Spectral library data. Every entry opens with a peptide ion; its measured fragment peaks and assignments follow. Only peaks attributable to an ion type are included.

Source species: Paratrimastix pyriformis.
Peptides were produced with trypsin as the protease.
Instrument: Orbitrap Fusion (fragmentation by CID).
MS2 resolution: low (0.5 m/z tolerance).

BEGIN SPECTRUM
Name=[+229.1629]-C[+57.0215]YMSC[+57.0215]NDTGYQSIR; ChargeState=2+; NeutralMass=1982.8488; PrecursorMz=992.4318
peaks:
Mz 362.2 Int 5 <a1>
Mz 375.2 Int 2 <y3>
Mz 390.2 Int 14 <b1>
Mz 525.4 Int 7 <a2>
Mz 553.3 Int 12 <b2>
Mz 656.3 Int 3 <a3>
Mz 684.2 Int 18 <b3>
Mz 723.3 Int 7 <y6>
Mz 771.5 Int 13 <b4>
Mz 806.4 Int 3 <y7-H2O>
Mz 824.6 Int 100 <y7>
Mz 903.3 Int 2 <a5>
Mz 922.4 Int 2 <y8-NH3>
Mz 931.3 Int 5 <b5>
Mz 939.5 Int 5 <y8>
Mz 983.7 Int 34 <prec-H2O²⁺>
Mz 1036.5 Int 2 <y9-NH3>
Mz 1045.4 Int 5 <b6>
Mz 1046.6 Int 2 <b6 M+1>
Mz 1053.7 Int 8 <y9>
Mz 1143.4 Int 2 <b7-NH3>
Mz 1160.5 Int 82 <b7>
Mz 1213.6 Int 7 <y10>
Mz 1214.6 Int 2 <y10 M+1>
Mz 1261.6 Int 7 <b8>
Mz 1262.4 Int 2 <b8 M+1>
Mz 1283.6 Int 3 <y11-NH3>
Mz 1300.6 Int 23 <y11>
Mz 1301.7 Int 6 <y11 M+1>
Mz 1318.6 Int 8 <b9>
Mz 1431.7 Int 15 <y12>
Mz 1432.5 Int 3 <y12 M+1>
Mz 1453.7 Int 2 <a10>
Mz 1481.6 Int 7 <b10>
Mz 1594.7 Int 18 <y13>
Mz 1595.7 Int 4 <y13 M+1>
Mz 1609.6 Int 6 <b11>
Mz 1791.8 Int 4 <b13-H2O>
Mz 1809.7 Int 6 <b13>
Mz 1810.7 Int 2 <b13 M+1>
END SPECTRUM
Assignment confidence: 99%

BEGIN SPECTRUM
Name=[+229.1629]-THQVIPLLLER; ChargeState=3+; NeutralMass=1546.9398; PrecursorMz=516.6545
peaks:
Mz 298.7 Int 27 <b3²⁺>
Mz 348.3 Int 96 <b4²⁺>
Mz 370.9 Int 41 <y6²⁺>
Mz 404.9 Int 100 <b5²⁺>
Mz 427.4 Int 10 <y7²⁺>
Mz 468.2 Int 11 <b2>
Mz 509.8 Int 4 <b7²⁺>
Mz 510.8 Int 12 <prec-H2O³⁺>
Mz 530.3 Int 8 <y4>
Mz 566.4 Int 4 <b8²⁺>
Mz 596.3 Int 2 <b3>
Mz 695.4 Int 8 <b4>
Mz 696.4 Int 3 <b4 M+1>
Mz 740.4 Int 73 <y6>
Mz 741.4 Int 32 <y6 M+1>
Mz 808.5 Int 15 <b5>
Mz 853.6 Int 9 <y7>
Mz 854.5 Int 3 <y7 M+1>
END SPECTRUM
Assignment confidence: 99%

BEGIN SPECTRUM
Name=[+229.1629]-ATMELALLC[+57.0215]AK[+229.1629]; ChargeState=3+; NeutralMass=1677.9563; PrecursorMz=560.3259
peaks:
Mz 304.3 Int 10 <y3²⁺>
Mz 360.8 Int 13 <y4²⁺>
Mz 376.3 Int 33 <y1>
Mz 377.2 Int 4 <y1 M+1>
Mz 417.4 Int 4 <y5²⁺>
Mz 423.8 Int 14 <b6²⁺>
Mz 447.3 Int 29 <y2>
Mz 448.3 Int 5 <y2 M+1>
Mz 480.4 Int 57 <b7²⁺>
Mz 536.9 Int 100 <b8²⁺>
Mz 589.3 Int 3 <y3-H2O>
Mz 607.2 Int 80 <y3>
Mz 608.3 Int 8 <y3 M+1>
Mz 616.7 Int 19 <b9²⁺>
Mz 652.4 Int 19 <b10²⁺>
Mz 720.5 Int 9 <y4>
Mz 775.5 Int 3 <b5>
Mz 846.4 Int 9 <b6>
Mz 847.5 Int 1 <b6 M+1>
Mz 959.5 Int 12 <b7>
Mz 960.3 Int 6 <b7 M+1>
Mz 1072.7 Int 6 <b8>
Mz 1073.6 Int 2 <b8 M+1>
END SPECTRUM
Assignment confidence: 99%

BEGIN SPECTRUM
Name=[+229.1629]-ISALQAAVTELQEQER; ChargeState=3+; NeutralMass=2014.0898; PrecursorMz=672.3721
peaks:
Mz 304.1 Int 9 <y2>
Mz 407.4 Int 31 <b6²⁺>
Mz 432.2 Int 18 <y3>
Mz 433.1 Int 4 <y3 M+1>
Mz 492.4 Int 73 <b8²⁺>
Mz 501.3 Int 6 <b3>
Mz 543.0 Int 41 <b9²⁺>
Mz 561.1 Int 27 <y4>
Mz 562.2 Int 12 <y4 M+1>
Mz 566.3 Int 12 <y9²⁺>
Mz 592.9 Int 7 <y10-H2O²⁺>
Mz 598.5 Int 100 <b10-H2O²⁺>
Mz 607.7 Int 32 <b10²⁺>
Mz 614.4 Int 8 <b4>
Mz 663.7 Int 26 <b11²⁺>
Mz 689.3 Int 39 <y5>
Mz 690.3 Int 12 <y5 M+1>
Mz 728.0 Int 6 <b12²⁺>
Mz 742.6 Int 6 <b5>
Mz 792.7 Int 38 <b13²⁺>
Mz 802.4 Int 22 <y6>
Mz 803.4 Int 8 <y6 M+1>
Mz 884.6 Int 14 <b7>
Mz 885.7 Int 9 <b7 M+1>
Mz 921.3 Int 26 <b15²⁺>
Mz 931.4 Int 11 <y7>
Mz 983.6 Int 21 <b8>
Mz 984.7 Int 11 <b8 M+1>
Mz 1032.4 Int 16 <y8>
Mz 1033.4 Int 11 <y8 M+1>
Mz 1131.6 Int 7 <y9>
END SPECTRUM
Assignment confidence: 99%